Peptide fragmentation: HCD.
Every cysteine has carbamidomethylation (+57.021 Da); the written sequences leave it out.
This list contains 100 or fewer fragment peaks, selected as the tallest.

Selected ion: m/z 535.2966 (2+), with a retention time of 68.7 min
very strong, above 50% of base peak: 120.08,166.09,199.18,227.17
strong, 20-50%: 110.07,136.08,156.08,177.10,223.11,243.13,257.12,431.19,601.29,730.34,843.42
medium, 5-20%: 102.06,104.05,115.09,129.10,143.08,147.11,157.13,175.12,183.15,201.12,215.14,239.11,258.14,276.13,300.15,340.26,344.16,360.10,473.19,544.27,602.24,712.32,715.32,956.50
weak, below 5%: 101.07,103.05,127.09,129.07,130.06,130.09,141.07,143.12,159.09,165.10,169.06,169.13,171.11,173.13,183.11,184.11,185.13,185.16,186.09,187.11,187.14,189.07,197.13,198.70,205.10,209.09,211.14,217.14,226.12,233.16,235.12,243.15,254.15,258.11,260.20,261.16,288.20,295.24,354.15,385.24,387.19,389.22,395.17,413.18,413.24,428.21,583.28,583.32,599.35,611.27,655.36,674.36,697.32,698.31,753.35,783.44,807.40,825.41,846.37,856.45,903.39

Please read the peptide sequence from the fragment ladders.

The precursor's neutral mass is 1068.579 Da, given m/z 535.2966 and charge 2+.

Take water plus a proton (19.018) as the start and read the y series from the C-terminus:
y1 156.08: +137.06 = H
y2 257.12: +101.04 = T
y3 344.16: +87.04 = S
y4 431.19: +87.03 = S
y5 544.27: +113.08 = L/I
y6 601.29: +57.02 = G
y7 730.34: +129.05 = E
y8 843.42: +113.08 = L/I
y9 956.50: +113.08 = L/I
Interval from the last y ion to the full peptide (MH+): 113.09 = L/I

b series, N-terminal end first, starting from the mass of a proton (1.007):
b2 227.17: +226.16 = possibly L/I + L/I
b3 340.26: +113.09 = L/I

The match is the peptide LLLEGISSTH. Its calculated mass is 1068.582 Da. The masses do not tell L from I, so that choice is not read from the ladders.

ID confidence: 0.99
Identified fragments:
| m/z | ion |
|---|---|
| 199.18 | a2 |
| 227.17 | b2 |
| 601.29 | y6 |
| 843.42 | y8 |
| 156.08 | y1 |
| 431.19 | y4 |
| 730.34 | y7 |
| 110.07 | imm. H |
| 257.12 | y2 |
| 243.13 | internal LE |
| 712.32 | y7-H2O |
| 215.14 | internal LE-CO |
| 344.16 | y3 |
| 300.15 | internal LEG |
| 258.14 | internal GIS |
| 544.27 | y5 |
| 956.50 | y9 |
| 102.06 | imm. E |
| 239.11 | y2-H2O |
| 201.12 | internal IS |
| 340.26 | b3 |
| 413.18 | y4-H2O |
| 171.11 | internal GI |
| 143.12 | internal GI-CO |
| 825.41 | y8-H2O |
| 173.13 | internal IS-CO |
| 413.24 | internal LLEG |
| 183.11 | internal IS-H2O |
| 583.28 | y6-H2O |
| 387.19 | internal EGIS |